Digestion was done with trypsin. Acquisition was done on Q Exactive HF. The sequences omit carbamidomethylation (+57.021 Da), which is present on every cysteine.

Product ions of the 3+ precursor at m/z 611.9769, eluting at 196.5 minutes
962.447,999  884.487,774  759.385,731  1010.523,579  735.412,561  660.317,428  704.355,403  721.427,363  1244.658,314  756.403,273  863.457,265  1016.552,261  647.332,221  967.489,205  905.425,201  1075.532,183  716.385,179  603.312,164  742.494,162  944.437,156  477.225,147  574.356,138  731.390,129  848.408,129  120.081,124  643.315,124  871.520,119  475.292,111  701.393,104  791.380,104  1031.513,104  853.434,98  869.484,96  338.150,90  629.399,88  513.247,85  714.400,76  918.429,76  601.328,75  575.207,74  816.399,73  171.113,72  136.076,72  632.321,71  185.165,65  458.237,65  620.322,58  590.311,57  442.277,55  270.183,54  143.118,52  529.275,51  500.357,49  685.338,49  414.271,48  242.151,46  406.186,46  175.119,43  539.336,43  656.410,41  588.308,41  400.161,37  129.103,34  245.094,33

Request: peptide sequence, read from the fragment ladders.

The precursor ion at m/z 611.9769 carries charge 3+, so its neutral mass is 1832.909 Da.

The y-ion series, read from the C-terminus, with a start of 19.018 (water plus a proton):
y1 175.119: +156.101 = R
y3 406.186: +231.067 = a mass that would fit A + C(+57.02)
y4 477.225: +71.039 = A
y5 590.311: +113.086 = L/I
y6 647.332: +57.021 = G
y7 704.355: +57.023 = G
y8 791.380: +87.025 = S
y9 848.408: +57.028 = G
y10 905.425: +57.017 = G
y11 962.447: +57.022 = G
y12 1075.532: +113.085 = L/I
What remains between the final y ion and the whole peptide (MH+)? 758.38 = an unresolved gap

b ladder from the N-terminus, baseline proton = 1.007:
b(n) 400.161: +399.154 = an unresolved gap
b(n) 513.247: +113.086 = L/I
b(n) 660.317: +147.070 = F
b(n) 759.385: +99.068 = V

That gives [gap 399.154]LFVLGGGSGGLA[gap 231.067]R; these steps do not settle the rest. Each L may be isoleucine.

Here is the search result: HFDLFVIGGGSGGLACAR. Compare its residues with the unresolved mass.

Gap 399.154 -> HFD (399.154)
Gap 231.067 -> C(+57.02)A (231.068)
Its calculated mass is 1832.899 Da, and the precursor gives 1832.909.

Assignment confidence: 99%
Interpreted peaks:
| m/z | ion |
|---|---|
| 175.12 | y1 |
| 406.19 | y3 |
| 477.23 | y4 |
| 590.31 | y5 |
| 647.33 | y6 |
| 704.36 | y7 |
| 791.38 | y8 |
| 848.41 | y9 |
| 905.43 | y10 |
| 962.45 | y11 |
| 1075.53 | y12 |
| 400.16 | b3 |
| 513.25 | b4 |
| 660.32 | b5 |
| 759.39 | b6 |
| 944.44 | y11-H2O |
| 632.32 | a5 |
| 731.39 | a6 |
| 242.15 | internal GLA |
| 270.18 | internal VIG |
| 120.08 | Imm-F |